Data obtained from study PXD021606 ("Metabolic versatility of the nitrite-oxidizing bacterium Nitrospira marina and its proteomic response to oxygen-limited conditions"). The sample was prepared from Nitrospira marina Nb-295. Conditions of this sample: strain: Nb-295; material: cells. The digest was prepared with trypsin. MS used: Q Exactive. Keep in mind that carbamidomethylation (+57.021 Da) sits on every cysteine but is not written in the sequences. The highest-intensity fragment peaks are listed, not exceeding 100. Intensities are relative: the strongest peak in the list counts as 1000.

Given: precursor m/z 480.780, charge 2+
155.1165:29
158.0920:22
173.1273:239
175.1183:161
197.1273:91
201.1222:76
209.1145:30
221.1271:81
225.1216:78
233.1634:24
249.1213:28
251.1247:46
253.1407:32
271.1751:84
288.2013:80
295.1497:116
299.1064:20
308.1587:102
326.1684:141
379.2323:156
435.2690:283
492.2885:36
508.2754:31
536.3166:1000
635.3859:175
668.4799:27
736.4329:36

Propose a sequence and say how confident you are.
[Gln->pyro-Glu]-QLTVTFLR (prob. 99%)

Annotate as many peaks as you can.
175.1183 y1 | 288.2013 y2 | 435.2690 y3 | 536.3166 y4 | 635.3859 y5 | 736.4329 y6 | 225.1216 b2 | 326.1684 b3 | 158.0920 y1-NH3 | 271.1751 y2-NH3 | 308.1587 b3-H2O | 508.2754 b5-H2O | 197.1273 a2 | 173.1273 TV-CO internal | 201.1222 TV internal | 221.1271 TF-CO internal | 249.1213 TF internal

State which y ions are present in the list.
y1, y2, y3, y4, y5 and y6.

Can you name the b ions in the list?
b2 and b3.